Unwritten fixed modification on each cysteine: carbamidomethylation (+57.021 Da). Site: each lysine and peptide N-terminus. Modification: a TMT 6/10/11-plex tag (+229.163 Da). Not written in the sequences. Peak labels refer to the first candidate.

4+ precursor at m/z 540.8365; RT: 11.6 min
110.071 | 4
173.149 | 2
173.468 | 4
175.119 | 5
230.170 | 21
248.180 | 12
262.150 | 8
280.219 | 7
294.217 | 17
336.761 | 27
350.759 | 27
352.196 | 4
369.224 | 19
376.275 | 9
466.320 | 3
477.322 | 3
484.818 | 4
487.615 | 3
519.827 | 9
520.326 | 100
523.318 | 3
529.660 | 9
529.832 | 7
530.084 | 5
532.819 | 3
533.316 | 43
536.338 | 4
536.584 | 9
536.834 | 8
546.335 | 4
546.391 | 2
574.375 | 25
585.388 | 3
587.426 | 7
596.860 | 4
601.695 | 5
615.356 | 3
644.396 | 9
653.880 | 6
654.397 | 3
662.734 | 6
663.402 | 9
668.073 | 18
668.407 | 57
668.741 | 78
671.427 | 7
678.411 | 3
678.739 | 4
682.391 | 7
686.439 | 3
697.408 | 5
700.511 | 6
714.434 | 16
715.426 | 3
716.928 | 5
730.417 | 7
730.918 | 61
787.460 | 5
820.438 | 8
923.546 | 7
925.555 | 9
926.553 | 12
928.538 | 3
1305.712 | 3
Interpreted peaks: y1+ +K 376.275 | y2+ +T 477.322 | y3+ +P 574.375 | y4++ +K 466.320 | y5++ +C 546.335 | y6++ +T 596.860 | y7++ +N 653.880 | y8++ +G 682.391 | y9++ +P 730.918 | y9+++ 487.615 | y10++ +I 787.460 | b1+ +K 587.426 | b1++ 294.217 | b2+ +I 700.511 | b2++ 350.759 | b5++ +PGN 484.818 | b7++ +TC 615.356 | b8+++ +K 529.660 | prec-H2O++++ 536.338 | prec-NH3++++ 536.584 | cleaved tag 230.170 | prec-NH3++++ isotope 536.834
ID: KIPGNTCKPTK
Probability correct: 99%
Modifications: only the fixed ones; Calculated monoisotopic mass: 2159.3272 Da; Precursor mass error: -4.8 ppm; Intensity explained: 31%; Backbone bonds with an ion: 10 of 10; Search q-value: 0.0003; Observed mass: 2159.317 Da

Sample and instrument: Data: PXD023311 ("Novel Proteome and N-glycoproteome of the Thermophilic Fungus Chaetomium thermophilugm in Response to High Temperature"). The specimen is from Thermochaetoides thermophila. The sample: strain: CGMCC 3.17990; material: mycelium; medium: CCM medium; time: 3 days growth; temperature: 30, 50 and 55 °C mixed in one TMT set; fraction: 17. The protease used was trypsin. Which instrument and fragmentation? Q Exactive Plus and HCD.